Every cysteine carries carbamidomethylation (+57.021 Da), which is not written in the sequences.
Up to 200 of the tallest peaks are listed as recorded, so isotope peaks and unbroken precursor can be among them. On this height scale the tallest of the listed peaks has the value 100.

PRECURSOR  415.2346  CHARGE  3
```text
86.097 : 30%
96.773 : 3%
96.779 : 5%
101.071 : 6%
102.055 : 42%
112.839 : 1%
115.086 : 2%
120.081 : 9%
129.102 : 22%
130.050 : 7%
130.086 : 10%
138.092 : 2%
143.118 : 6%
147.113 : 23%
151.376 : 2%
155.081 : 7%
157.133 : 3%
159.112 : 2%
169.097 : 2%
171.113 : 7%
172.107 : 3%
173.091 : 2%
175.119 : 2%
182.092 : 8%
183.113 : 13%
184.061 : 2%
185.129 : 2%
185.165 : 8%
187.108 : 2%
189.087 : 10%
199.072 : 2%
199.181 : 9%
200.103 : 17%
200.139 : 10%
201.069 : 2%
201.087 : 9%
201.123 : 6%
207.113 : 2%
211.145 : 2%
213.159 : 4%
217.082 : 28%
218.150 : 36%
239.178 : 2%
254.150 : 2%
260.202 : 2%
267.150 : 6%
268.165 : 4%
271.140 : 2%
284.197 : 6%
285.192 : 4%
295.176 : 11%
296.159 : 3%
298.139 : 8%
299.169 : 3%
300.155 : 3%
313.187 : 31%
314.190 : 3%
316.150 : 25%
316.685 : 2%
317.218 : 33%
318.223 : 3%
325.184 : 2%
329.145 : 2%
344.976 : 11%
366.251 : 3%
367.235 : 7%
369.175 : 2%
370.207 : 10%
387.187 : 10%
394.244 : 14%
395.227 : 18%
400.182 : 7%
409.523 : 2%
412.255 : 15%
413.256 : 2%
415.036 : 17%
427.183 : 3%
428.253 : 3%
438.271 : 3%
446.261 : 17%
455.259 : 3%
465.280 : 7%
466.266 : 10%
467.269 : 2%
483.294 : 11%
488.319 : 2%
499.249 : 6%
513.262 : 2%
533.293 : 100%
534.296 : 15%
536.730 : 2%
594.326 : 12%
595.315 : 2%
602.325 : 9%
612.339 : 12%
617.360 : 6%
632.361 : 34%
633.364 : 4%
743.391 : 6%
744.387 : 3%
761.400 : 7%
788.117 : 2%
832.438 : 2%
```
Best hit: QAIVAEVSEVAK
Confidence in the match: 99%
PTMs: none; Formula: C54H94N14O19; Calculated monoisotopic mass: 1242.6820 Da; Explained intensity: 78%; Bonds covered: 10 of 11; Source protein: Large ribosomal subunit protein uL10 (rplJ, P0A7J5); Organism: Escherichia coli; Order not shown by the fragments: Q1-A2
Explained peaks: y5 533.293 | immonium E 102.055 | y2 218.150 | y6 632.361 | y3 317.218 | b3 313.187 | immonium L/I 86.097 | internal-SE 217.082 | internal-EVS 316.150 | y1 147.113 | y1-H2O 129.102 | b4-NH3 395.227 | b2 200.103 | y4 446.261 | y5 isotope 534.296 | b4 412.255 | b4-H2O 394.244 | b6 612.339 | b6-H2O 594.326 | b5 483.294 | b3-H2O 295.176 | y1-NH3 130.086 | y2-H2O 200.139 | internal-SE-CO 189.087 | internal-AEVS 387.187 | internal-AE 201.087 | internal-IV-CO 185.165 | b2-H2O 182.092 | internal-EVS-H2O 298.139 | b5-H2O 465.280 | internal-VA 171.113 | y7 761.400 | y7-H2O 743.391 | internal-AIV 284.197 | y5(2+) 267.150 | internal-VA-CO 143.118 | a1 101.071 | y2-NH3 201.123 | internal-IV 213.159 | a3 285.192 | y6 isotope 633.364 | b3-NH3 296.159 | b3 isotope 314.190 | y3 isotope 318.223 | internal-VAE 300.155 | internal-AI-CO 157.133 | y4-H2O 428.253 | a2 172.107 | b6-NH3 595.315 | internal-VS 187.108 | y8 832.438 | internal-VS-H2O 169.097 | internal-AI 185.129 | b4 isotope 413.256 | internal-SE-H2O 199.072 | internal-AE-CO 173.091 | y3(2+) 159.112 | y6(2+) 316.685

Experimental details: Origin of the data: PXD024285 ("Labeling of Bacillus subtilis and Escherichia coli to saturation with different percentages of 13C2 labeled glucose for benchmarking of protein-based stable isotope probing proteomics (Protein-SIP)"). The study covers Escherichia coli and Bacillus subtilis subsp. subtilis 6051-HGW. Recorded for this sample: strain: K12; material: cells; medium: M9 minimal medium with glucose; treatment: glucose-2-13C labeling; dose: 0% 13C2 glucose (natural abundance). Proteins were proteolysed with trypsin. Measured on Q Exactive Plus (HCD).